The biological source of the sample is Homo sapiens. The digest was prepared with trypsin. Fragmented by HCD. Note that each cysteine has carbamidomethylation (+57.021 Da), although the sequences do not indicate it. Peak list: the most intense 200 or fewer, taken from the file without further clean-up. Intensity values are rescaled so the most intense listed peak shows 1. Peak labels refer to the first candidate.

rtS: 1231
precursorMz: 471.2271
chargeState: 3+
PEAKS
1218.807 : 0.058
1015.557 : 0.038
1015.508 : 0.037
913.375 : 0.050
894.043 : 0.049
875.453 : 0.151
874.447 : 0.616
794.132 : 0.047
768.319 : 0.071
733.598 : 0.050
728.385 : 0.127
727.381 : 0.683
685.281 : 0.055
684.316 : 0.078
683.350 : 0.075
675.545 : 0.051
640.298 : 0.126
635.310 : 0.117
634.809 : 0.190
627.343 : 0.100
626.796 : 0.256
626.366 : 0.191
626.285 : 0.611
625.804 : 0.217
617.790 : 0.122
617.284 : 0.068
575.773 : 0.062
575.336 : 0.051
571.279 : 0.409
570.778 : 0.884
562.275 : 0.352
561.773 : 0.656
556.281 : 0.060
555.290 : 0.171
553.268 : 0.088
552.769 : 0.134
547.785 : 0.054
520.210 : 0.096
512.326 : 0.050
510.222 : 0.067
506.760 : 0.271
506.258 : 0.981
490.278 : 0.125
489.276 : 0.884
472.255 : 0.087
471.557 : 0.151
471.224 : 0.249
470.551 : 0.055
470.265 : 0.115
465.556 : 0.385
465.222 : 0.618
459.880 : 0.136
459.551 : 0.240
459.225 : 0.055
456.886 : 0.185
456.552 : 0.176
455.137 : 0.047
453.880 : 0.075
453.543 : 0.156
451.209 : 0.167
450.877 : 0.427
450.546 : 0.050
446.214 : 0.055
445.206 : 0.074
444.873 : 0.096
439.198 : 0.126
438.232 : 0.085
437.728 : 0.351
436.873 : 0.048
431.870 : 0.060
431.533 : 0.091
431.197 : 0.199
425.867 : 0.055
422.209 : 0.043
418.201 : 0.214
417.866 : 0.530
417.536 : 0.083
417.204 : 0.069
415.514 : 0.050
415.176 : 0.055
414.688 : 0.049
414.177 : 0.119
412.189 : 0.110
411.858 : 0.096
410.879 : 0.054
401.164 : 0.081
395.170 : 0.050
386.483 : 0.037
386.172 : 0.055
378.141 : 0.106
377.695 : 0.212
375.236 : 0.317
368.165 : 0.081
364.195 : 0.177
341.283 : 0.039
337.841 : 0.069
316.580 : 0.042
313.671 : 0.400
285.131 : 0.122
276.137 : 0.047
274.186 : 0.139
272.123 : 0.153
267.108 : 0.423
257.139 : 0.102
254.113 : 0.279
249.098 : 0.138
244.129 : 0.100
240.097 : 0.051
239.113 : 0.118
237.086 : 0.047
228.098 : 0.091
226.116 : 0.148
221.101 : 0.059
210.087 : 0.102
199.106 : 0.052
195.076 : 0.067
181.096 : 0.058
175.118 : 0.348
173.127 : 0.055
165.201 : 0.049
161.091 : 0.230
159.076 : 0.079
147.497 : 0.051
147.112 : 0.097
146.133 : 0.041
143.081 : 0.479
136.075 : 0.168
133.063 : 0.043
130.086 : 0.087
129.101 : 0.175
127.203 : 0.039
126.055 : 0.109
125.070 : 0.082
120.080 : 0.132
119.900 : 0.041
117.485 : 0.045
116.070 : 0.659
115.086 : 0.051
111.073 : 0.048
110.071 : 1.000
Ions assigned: y1 175.118 | y2 274.186 | y3 375.236 | y4 489.276 | y5++ 313.671 | y6 727.381 | y6++ 364.195 | y7 874.447 | y7++ 437.728 | y8++ 506.258 | y8+++ 337.841 | y9++ 570.778 | y10++ 634.809 | b2 272.123 | b3 401.164 | y9-H2O++ 561.773 | y10-H2O++ 625.804 | b2-H2O 254.113 | b4-H2O 520.210 | b8-H2O++ 510.222 | a1 116.070 | a2 244.129 | prec-H2O+++ 465.222 | prec+++ 471.224 | int TH-H2O 221.101 | int TH 239.113 | int EH-H2O 249.098 | int HF-CO 257.139 | int EH 267.108 | int HF 285.131 | int EHF 414.177 | immonium H 110.071 | immonium F 120.080 | immonium H isotope 111.073 | int EHF isotope 415.176 | y7++ isotope 438.232 | prec-H2O+++ isotope 465.556 | prec+++ isotope 471.557 | y4 isotope 490.278 | y8++ isotope 506.760 | y9-H2O++ isotope 562.275 | y9++ isotope 571.279 | y10++ isotope 635.310 | y6 isotope 728.385 | y7 isotope 875.453
ID: (+42.01)-TQEHFTHNTVR - very strong, 99%
Modified residues: acetylation on the N-terminus; Elemental formula: C60H90N20O20; Calculated monoisotopic mass: 1410.6640 Da; Mass error: -3.2 ppm; Explained intensity: 58%; Observed mass: 1410.659 Da; Order taken from the database: none